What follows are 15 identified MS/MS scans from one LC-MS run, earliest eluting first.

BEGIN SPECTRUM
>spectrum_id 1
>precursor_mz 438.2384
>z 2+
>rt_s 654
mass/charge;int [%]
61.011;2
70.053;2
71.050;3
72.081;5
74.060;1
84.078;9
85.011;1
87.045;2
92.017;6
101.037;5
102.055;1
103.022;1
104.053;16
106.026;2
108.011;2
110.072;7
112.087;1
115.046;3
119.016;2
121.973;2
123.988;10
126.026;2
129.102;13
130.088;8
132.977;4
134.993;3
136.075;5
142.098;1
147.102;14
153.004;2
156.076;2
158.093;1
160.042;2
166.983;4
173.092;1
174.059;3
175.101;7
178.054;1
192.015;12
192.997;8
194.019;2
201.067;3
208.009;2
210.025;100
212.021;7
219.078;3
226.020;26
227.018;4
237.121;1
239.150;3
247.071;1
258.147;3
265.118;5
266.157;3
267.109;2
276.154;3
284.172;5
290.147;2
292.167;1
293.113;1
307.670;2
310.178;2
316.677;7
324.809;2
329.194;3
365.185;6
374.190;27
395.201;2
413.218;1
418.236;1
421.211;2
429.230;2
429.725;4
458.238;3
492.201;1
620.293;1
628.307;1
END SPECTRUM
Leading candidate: VRSDRDK [90%]
Cleavages seen: 4 of 6 | Source protein: Alpha-crystallin A chain (Cryaa, P24622) | Protein positions: 87-93 | Protein's organism: Mus musculus
Fragment ions: 72.081: imm. V; 112.087: imm. R-NH3; 129.102: y1-H2O; 130.088: y1-NH3; 239.150: b2-NH3; 307.670: b5 2+; 365.185: b6 2+; 418.236: y3; 429.230: prec-H2O 2+; 429.725: prec-NH3 2+; 458.238: b4; 620.293: y5

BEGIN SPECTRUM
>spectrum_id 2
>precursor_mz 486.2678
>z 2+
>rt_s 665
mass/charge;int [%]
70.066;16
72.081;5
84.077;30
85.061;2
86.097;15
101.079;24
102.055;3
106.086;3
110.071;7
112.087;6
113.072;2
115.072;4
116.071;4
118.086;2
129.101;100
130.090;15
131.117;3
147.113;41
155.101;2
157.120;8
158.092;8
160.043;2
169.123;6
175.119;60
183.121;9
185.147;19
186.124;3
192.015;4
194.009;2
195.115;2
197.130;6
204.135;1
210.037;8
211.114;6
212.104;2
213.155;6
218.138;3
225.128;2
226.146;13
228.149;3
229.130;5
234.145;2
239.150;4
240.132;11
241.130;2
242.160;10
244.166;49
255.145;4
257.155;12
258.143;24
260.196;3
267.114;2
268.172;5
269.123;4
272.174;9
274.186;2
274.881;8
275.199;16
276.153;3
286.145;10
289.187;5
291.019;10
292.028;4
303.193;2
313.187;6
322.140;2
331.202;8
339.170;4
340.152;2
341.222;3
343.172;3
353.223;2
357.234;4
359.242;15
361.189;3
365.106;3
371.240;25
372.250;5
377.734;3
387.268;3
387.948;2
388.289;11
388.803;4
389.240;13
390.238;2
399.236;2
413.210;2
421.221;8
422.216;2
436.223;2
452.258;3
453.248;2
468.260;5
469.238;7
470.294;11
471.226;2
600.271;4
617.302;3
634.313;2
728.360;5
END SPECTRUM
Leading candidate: RADAGEKPK [90%]
Cleavages seen: 6 of 8 | Source protein: Glutamine--tRNA ligase (Qars1, Q8BML9) | Protein positions: 667-675 | Protein's organism: Mus musculus
Fragment ions: 70.066: imm. P; 102.055: imm. E; 112.087: imm. R-NH3; 129.101: y1-H2O; 147.113: y1; 228.149: b2; 244.166: y2; 343.172: b3; 413.210: b8 2+; 471.226: b5; 600.271: b6; 728.360: b7

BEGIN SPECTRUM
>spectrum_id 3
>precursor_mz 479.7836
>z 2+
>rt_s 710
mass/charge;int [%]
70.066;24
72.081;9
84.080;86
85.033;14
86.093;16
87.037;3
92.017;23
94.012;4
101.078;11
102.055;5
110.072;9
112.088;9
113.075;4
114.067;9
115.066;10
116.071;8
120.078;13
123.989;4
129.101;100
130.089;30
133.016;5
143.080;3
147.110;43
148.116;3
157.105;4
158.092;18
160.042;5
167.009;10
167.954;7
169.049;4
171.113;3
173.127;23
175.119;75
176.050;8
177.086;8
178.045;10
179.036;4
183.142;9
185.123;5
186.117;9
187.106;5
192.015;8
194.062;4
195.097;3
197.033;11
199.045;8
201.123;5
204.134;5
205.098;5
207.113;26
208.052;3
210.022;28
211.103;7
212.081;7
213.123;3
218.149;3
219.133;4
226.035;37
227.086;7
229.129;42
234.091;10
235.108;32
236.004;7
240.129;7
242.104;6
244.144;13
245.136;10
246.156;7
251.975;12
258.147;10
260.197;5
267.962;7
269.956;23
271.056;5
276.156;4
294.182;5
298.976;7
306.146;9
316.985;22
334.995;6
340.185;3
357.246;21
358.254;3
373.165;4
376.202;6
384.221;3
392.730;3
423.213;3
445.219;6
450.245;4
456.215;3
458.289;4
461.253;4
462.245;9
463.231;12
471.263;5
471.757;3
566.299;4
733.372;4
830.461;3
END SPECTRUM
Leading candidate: KEDKTPLK [90%]
Cleavages seen: 7 of 7 | Source protein: Microtubule-associated protein 1B (Map1b, P14873) | Protein positions: 661-668 | Protein's organism: Mus musculus
Fragment ions: 70.066: imm. P; 84.080: imm. K-NH3; 102.055: imm. E; 129.101: y1-H2O; 130.089: y1-NH3; 147.110: y1; 240.129: b2-H2O; 258.147: b2; 260.197: y2; 357.246: y3; 373.165: b3; 458.289: y4; 471.263: prec-NH3 2+; 830.461: y7

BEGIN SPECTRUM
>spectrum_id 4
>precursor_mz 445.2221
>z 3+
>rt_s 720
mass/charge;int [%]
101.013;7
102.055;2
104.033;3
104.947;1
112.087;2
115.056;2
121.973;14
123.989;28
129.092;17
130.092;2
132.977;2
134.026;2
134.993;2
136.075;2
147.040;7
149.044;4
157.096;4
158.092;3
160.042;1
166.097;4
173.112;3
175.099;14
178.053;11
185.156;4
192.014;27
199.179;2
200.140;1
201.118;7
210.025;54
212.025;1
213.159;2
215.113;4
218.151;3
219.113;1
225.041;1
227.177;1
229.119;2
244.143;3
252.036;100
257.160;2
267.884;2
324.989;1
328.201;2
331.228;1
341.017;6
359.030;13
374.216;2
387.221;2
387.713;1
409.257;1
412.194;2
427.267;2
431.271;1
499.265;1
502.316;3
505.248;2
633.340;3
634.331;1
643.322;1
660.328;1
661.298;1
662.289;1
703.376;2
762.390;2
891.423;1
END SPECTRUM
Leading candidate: AKGDAEEMAQRK [90%]
Cleavages seen: 7 of 11 | Source protein: Band 4.1-like protein 2 (Epb41l2, O70318) | Protein positions: 124-135 | Protein's organism: Mus musculus
Fragment ions: 102.055: imm. E; 112.087: imm. R-NH3; 200.140: b2; 257.160: b3; 431.271: y3; 502.316: y4; 633.340: y5; 762.390: y6; 891.423: y7

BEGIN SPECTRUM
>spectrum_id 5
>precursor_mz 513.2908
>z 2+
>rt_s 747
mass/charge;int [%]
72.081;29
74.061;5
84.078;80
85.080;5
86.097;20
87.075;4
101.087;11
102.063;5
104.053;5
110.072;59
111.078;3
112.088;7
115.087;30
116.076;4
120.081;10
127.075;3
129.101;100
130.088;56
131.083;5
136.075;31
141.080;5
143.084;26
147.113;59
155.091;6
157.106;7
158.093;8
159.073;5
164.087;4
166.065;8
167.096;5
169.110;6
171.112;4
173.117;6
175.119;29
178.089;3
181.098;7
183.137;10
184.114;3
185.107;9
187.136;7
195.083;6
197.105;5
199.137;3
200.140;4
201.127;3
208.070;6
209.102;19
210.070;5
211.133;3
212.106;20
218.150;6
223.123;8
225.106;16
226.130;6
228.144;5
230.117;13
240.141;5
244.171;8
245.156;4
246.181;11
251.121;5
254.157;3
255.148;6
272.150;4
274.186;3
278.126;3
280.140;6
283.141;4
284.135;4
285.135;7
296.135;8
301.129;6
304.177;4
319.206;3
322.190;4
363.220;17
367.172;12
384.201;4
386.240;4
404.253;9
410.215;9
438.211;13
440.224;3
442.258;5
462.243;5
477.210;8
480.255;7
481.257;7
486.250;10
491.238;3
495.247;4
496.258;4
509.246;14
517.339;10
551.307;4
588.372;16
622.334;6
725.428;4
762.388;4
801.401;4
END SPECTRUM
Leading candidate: AASAHAIGTVK [99%]
Cleavages seen: 8 of 10 | Source protein: cAMP-dependent protein kinase type II-beta regulatory subunit (Prkar2b, P31324) | Protein positions: 360-370 | Protein's organism: Mus musculus
Fragment ions: 72.081: imm. V; 74.061: imm. T; 86.097: imm. L/I; 110.072: imm. H; 115.087: a2; 130.088: y1-NH3; 143.084: b2; 147.113: y1; 212.106: b3-H2O; 230.117: b3; 246.181: y2; 278.126: SAH-H2O internal; 280.140: AHA internal; 283.141: b4-H2O; 296.135: SAH internal; 322.190: HAI internal; 363.220: y7 2+; 367.172: ASAH internal; 386.240: y4-H2O; 404.253: y4; 410.215: a5; 438.211: b5; 442.258: y9 2+; 481.257: a6; 491.238: b6-H2O; 509.246: b6; 517.339: y5; 588.372: y6; 622.334: b7; 725.428: y7; 762.388: b9-H2O

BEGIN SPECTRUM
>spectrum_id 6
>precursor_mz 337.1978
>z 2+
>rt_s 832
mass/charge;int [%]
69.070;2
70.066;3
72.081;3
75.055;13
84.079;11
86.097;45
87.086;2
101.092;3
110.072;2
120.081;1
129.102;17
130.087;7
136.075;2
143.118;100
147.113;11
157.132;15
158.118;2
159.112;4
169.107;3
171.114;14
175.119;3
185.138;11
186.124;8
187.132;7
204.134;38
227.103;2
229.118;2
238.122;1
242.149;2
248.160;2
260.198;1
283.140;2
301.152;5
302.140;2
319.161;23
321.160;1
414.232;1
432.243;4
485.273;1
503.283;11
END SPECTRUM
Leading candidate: GIALDGK [85%]; or GLALDGK [15%]
These differ only by I and L, which have the same mass.
Cleavages seen: 5 of 6
Fragment ions, assuming the first: 86.097: imm. L/I; 129.102: y1-H2O; 130.087: y1-NH3; 143.118: a2; 147.113: y1; 171.114: b2; 186.124: y2-H2O; 204.134: y2; 229.118: LD internal; 242.149: b3; 301.152: y3-H2O; 319.161: y3; 414.232: y4-H2O; 432.243: y4; 485.273: y5-H2O; 503.283: y5

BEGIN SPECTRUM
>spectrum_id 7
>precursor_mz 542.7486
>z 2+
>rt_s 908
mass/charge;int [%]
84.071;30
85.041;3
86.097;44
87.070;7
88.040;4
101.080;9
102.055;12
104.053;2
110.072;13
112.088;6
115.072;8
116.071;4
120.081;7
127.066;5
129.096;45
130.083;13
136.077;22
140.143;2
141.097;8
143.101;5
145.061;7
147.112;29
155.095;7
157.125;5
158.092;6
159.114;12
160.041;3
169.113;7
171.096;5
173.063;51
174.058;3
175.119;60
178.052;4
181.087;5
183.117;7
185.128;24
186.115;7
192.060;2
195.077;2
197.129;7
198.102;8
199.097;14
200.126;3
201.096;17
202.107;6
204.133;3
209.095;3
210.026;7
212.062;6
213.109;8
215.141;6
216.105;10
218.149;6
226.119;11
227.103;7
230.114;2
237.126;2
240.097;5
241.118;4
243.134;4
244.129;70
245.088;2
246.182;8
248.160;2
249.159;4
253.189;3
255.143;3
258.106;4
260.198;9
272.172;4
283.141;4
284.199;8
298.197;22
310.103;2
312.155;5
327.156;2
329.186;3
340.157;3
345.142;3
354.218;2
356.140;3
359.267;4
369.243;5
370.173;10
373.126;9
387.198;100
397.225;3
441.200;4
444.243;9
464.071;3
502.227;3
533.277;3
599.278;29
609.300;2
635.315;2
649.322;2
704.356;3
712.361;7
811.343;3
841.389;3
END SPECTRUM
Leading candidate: DGAELPDPDR [99%]
Cleavages seen: 5 of 9 | Source protein: Cell adhesion molecule 2 (Cadm2, Q8BLQ9) | Protein positions: 264-273 | Protein's organism: Mus musculus
Fragment ions: 86.097: imm. L/I; 88.040: a1; 102.055: imm. E; 112.088: imm. R-NH3; 145.061: a2; 158.092: y1-NH3; 175.119: y1; 240.097: GAE-H2O internal; 258.106: GAE internal; 370.173: y3-NH3; 387.198: y3; 502.227: y4; 599.278: y5; 712.361: y6

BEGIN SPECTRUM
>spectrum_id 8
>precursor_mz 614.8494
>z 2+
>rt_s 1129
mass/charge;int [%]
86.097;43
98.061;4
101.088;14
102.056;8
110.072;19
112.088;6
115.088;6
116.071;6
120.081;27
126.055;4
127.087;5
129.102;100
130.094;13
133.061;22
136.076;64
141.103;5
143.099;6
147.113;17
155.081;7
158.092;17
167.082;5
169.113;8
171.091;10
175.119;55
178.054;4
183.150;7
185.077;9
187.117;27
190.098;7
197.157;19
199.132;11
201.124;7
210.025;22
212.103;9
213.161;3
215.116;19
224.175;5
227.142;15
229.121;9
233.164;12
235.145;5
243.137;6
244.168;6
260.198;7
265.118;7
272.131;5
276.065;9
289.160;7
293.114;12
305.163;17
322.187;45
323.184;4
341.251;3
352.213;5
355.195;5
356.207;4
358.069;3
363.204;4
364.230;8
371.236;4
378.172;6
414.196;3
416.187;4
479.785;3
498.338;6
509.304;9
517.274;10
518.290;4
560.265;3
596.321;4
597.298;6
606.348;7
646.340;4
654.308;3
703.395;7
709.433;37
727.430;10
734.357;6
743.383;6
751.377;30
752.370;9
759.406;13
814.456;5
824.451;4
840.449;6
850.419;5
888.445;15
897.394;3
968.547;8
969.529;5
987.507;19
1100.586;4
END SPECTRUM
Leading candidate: KIVELEVENR [99%]
Cleavages seen: 7 of 9
Fragment ions: 86.097: imm. L/I; 102.056: imm. E; 112.088: imm. R-NH3; 158.092: y1-NH3; 175.119: y1; 224.175: b2-H2O; 272.131: y2-NH3; 289.160: y2; 341.251: b3; 517.274: y4; 759.406: y6; 888.445: y7; 987.507: y8; 1100.586: y9

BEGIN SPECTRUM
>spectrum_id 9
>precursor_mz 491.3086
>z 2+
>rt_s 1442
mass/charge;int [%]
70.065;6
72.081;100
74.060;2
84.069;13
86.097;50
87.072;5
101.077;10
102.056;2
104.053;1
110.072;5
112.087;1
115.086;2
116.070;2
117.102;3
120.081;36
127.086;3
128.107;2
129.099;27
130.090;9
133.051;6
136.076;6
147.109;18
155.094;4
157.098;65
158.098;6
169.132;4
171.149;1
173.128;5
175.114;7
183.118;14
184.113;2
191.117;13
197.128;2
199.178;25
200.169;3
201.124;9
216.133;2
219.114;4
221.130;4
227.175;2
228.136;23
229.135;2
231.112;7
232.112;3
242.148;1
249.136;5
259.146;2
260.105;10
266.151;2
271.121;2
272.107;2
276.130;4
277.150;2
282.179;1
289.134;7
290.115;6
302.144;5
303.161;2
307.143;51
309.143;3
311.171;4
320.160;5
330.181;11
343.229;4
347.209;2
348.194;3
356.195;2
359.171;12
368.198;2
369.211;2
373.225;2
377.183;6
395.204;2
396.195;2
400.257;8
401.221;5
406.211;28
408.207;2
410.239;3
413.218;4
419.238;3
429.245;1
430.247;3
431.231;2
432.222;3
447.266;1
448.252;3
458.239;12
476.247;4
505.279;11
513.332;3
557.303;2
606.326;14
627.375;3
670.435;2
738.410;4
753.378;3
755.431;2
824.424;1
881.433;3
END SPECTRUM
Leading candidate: LIQNLGPVK [99%]
Cleavages seen: 5 of 8 | Source protein: Inositol polyphosphate 1-phosphatase (Inpp1, P49442) | Protein positions: 385-393 | Protein's organism: Mus musculus
Fragment ions: 70.065: imm. P; 72.081: imm. V; 86.097: imm. L/I; 129.099: y1-H2O; 147.109: y1; 199.178: a2; 227.175: b2; 343.229: y3; 513.332: y5; 627.375: y6; 738.410: y7-NH3; 755.431: y7

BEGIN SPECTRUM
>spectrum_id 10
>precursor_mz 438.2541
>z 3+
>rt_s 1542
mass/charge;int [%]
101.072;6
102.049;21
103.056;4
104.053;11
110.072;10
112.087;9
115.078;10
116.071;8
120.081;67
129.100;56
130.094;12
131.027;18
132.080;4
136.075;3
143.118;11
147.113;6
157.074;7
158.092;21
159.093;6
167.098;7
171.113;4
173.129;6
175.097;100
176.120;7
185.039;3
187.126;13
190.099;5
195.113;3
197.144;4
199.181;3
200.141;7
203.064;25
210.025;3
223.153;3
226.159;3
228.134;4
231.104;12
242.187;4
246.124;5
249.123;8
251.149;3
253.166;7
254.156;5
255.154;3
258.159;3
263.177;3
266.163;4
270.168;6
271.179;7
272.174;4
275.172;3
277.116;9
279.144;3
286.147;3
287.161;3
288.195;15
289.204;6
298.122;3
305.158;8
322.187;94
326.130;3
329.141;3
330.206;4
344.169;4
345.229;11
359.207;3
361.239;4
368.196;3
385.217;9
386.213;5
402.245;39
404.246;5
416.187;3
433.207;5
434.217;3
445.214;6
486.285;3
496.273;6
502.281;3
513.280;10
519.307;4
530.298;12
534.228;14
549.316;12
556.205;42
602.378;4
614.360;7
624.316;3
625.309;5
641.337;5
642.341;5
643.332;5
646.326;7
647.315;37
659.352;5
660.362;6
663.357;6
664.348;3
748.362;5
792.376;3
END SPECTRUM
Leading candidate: KHLGTLNFGGIR [99%]
Cleavages seen: 6 of 11 | Source protein: V-type proton ATPase 116 kDa subunit a 1 (Atp6v0a1, Q9Z1G4) | Protein positions: 674-685 | Protein's organism: Mus musculus
Fragment ions: 110.072: imm. H; 112.087: imm. R-NH3; 120.081: imm. F; 158.092: y1-NH3; 228.134: GGI internal; 266.163: b2; 271.179: y2-NH3; 345.229: y3; 361.239: b3-H2O; 385.217: y4-NH3; 402.245: y4; 513.280: b10 2+; 519.307: b5-H2O; 549.316: y5; 646.326: y6-NH3; 663.357: y6

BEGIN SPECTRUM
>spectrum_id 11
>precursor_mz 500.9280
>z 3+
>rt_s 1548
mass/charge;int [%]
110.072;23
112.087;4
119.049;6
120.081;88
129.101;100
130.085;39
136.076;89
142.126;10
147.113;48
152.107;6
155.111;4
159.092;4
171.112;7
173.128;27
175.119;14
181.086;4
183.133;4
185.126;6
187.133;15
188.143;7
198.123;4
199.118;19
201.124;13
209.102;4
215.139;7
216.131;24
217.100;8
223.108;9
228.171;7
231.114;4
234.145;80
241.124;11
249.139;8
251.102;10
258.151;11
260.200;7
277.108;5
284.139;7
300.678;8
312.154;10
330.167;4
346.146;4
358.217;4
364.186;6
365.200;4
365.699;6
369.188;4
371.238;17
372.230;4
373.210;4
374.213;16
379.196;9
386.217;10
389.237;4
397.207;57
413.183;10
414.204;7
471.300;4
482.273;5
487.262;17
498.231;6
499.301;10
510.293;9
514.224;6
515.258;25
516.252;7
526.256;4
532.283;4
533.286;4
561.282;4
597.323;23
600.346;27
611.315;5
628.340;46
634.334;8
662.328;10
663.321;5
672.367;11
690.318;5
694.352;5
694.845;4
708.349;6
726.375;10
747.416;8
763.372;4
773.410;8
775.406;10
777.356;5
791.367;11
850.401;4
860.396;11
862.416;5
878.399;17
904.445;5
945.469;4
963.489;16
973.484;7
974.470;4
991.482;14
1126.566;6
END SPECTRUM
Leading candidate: ITRQEFESIYSK [99%]
Cleavages seen: 11 of 11 | Source protein: Recoverin (Rcvrn, P34057) | Protein positions: 44-55 | Protein's organism: Mus musculus
Fragment ions: 112.087: imm. R-NH3; 120.081: imm. F; 129.101: y1-H2O; 130.085: y1-NH3; 136.076: imm. Y; 147.113: y1; 173.128: SI-CO internal; 201.124: SI internal; 215.139: b2; 216.131: y2-H2O; 223.108: YS-CO internal; 234.145: y2; 251.102: YS internal; 312.154: ESI-H2O internal; 330.167: ESI internal; 364.186: SIY internal; 371.238: b3; 379.196: y3-H2O; 386.217: TRQ internal; 397.207: y3; 471.300: a4; 482.273: b4-NH3; 499.301: b4; 510.293: y4; 515.258: TRQE internal; 597.323: y5; 600.346: a5; 611.315: b5-NH3; 628.340: b5; 694.352: y11 2+; 708.349: y6-H2O; 747.416: a6; 775.406: b6; 904.445: b7; 963.489: a8; 991.482: b8

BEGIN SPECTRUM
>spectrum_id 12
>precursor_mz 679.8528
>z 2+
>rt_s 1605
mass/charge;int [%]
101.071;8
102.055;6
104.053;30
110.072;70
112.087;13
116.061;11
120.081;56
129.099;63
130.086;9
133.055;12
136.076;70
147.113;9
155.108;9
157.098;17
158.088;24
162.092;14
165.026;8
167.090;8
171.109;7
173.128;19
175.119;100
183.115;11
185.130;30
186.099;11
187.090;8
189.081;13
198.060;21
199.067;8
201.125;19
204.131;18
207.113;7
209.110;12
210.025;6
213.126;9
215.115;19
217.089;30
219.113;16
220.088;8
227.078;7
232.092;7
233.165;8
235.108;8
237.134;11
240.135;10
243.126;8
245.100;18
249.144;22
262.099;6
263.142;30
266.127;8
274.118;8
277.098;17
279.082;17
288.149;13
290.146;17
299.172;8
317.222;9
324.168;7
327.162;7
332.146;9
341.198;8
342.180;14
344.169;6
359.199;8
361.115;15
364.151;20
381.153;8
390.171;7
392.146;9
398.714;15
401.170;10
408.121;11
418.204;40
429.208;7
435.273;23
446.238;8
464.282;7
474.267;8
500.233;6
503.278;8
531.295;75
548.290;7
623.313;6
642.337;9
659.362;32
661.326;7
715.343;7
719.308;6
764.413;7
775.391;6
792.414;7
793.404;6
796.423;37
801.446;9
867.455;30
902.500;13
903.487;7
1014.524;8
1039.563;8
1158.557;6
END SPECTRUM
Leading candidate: LSGSFAHQGLWR [99%]
Cleavages seen: 8 of 11 | Source protein: Lens fiber membrane intrinsic protein (Lim2, P56563) | Protein positions: 33-44 | Protein's organism: Mus musculus
Fragment ions: 101.071: imm. Q; 110.072: imm. H; 112.087: imm. R-NH3; 120.081: imm. F; 173.128: a2; 175.119: y1; 183.115: b2-H2O; 201.125: b2; 232.092: SGS internal; 240.135: b3-H2O; 299.172: QGL internal; 327.162: b4-H2O; 344.169: y2-NH3; 398.714: y6 2+; 531.295: y4; 623.313: y11 2+; 642.337: y5-NH3; 659.362: y5; 796.423: y6; 867.455: y7; 1014.524: y8

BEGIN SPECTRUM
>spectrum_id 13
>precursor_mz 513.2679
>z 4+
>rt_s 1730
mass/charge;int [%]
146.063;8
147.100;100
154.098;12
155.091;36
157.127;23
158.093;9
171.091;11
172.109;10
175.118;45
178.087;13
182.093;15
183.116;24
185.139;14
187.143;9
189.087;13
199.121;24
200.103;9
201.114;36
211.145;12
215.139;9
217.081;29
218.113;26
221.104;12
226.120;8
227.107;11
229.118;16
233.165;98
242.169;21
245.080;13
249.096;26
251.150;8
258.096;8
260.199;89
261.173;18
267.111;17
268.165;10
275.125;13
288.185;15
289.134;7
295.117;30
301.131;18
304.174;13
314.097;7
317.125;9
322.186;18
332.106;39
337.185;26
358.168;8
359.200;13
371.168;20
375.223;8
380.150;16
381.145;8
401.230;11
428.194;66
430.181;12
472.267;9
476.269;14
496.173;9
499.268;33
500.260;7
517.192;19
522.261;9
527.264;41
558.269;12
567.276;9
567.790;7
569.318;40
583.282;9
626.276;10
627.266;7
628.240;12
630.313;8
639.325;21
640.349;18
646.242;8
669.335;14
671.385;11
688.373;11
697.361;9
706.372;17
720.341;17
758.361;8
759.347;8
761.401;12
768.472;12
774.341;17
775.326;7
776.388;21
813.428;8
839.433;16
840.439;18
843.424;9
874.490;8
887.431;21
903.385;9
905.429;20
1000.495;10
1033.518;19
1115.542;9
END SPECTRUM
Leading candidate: FLQASEDLLKEHYTDLK [90%]
Cleavages seen: 7 of 16
Fragment ions: 233.165: a2; 260.199: y2; 314.097: SED-H2O internal; 332.106: SED internal; 375.223: y3; 476.269: y4; 639.325: y5; 697.361: b12-H2O 2+; 706.372: b12 2+; 759.347: y6-NH3; 774.341: b7-NH3; 776.388: y6; 887.431: b8-NH3; 905.429: y7; 1000.495: b9-NH3; 1033.518: y8

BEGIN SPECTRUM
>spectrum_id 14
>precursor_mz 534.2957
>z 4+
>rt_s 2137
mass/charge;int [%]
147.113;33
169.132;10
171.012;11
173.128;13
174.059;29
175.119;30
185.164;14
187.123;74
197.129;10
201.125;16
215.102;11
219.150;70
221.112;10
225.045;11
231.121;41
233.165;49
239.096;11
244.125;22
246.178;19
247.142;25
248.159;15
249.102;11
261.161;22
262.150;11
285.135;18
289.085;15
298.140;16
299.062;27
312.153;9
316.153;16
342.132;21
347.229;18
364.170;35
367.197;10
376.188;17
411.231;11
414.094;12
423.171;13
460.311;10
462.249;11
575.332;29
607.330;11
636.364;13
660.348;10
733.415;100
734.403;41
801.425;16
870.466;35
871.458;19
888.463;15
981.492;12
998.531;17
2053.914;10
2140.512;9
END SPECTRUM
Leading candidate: FVIFLDVKHFSPEDLTVK [90%]
Cleavages seen: 8 of 17 | Source protein: Alpha-crystallin A chain (Cryaa, P24622) | Protein positions: 94-111 | Protein's organism: Mus musculus
Fragment ions: 147.113: y1; 219.150: a2; 246.178: y2; 247.142: b2; 347.229: y3; 460.311: y4; 575.332: y5; 801.425: y7; 870.466: y8-H2O; 888.463: y8

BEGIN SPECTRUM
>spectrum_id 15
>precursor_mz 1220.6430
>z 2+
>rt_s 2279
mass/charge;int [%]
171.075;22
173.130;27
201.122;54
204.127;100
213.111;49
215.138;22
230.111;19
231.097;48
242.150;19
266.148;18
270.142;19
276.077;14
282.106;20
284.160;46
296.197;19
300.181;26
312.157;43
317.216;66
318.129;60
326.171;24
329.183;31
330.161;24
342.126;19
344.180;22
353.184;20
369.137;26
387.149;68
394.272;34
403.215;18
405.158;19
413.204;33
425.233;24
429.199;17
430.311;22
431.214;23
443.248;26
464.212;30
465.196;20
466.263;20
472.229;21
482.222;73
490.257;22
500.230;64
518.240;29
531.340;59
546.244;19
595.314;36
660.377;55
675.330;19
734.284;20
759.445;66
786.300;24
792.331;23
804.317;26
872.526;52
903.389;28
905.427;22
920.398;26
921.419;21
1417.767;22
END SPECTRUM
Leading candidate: ISTESIQTYEETSVIVETLIGK [90%]
Cleavages seen: 9 of 21 | Source protein: Filensin (Bfsp1, A2AMT1) | Protein positions: 631-652 | Protein's organism: Mus musculus
Fragment ions: 173.130: a2; 201.122: b2; 284.160: b3-H2O; 317.216: y3; 318.129: STE internal; 326.171: ETL-H2O internal; 330.161: ESI internal; 344.180: ETL internal; 403.215: a4; 405.158: STES internal; 413.204: b4-H2O; 431.214: b4; 443.248: IVET internal; 500.230: b5-H2O; 518.240: b5; 531.340: y5; 660.377: y6; 759.445: y7; 872.526: y8; 1417.767: y13

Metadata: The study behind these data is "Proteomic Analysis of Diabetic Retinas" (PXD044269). Sample source (organism): Mus musculus. Experimental condition: strain: C57BL/6J; material: retina; extract: global proteome (no glycan enrichment). Peptides were produced with trypsin as the protease. Instrument of acquisition: LTQ Orbitrap Velos.